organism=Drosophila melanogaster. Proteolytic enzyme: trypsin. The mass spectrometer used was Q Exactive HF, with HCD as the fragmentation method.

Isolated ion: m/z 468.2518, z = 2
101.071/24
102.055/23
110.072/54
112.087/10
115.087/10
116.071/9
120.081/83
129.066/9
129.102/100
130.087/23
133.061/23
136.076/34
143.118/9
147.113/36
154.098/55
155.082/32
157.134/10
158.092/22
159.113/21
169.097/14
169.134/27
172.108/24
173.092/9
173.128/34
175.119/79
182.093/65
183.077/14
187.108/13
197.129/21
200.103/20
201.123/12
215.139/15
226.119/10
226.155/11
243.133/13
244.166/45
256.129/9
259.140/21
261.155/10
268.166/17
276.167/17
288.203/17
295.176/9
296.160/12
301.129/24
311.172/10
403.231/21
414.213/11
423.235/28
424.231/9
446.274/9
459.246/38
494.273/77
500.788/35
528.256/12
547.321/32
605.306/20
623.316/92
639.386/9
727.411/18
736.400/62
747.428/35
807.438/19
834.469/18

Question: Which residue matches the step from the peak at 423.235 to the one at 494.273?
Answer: The two peaks differ by 71.038; this matches alanine (A), residue mass 71.037.

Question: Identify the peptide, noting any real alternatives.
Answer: QAIEAFTR
Match confidence: high

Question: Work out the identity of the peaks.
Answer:
m/z 175.119: y1
m/z 276.167: y2
m/z 423.235: y3
m/z 494.273: y4
m/z 623.316: y5
m/z 736.400: y6
m/z 807.438: y7
m/z 200.103: b2
m/z 158.092: y1-NH3
m/z 259.140: y2-NH3
m/z 605.306: y5-H2O
m/z 182.093: b2-H2O
m/z 183.077: b2-NH3
m/z 295.176: b3-H2O
m/z 296.160: b3-NH3
m/z 101.071: a1
m/z 172.108: a2
m/z 459.246: parent-H2O++
m/z 215.139: internal IE-CO
m/z 243.133: internal IE
m/z 102.055: imm E
m/z 112.087: imm R-NH3
m/z 120.081: imm F

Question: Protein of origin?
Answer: LP07472p (SKI3, Q6NNB2), residues 944 to 951; number of other genes with the same peptide: 1.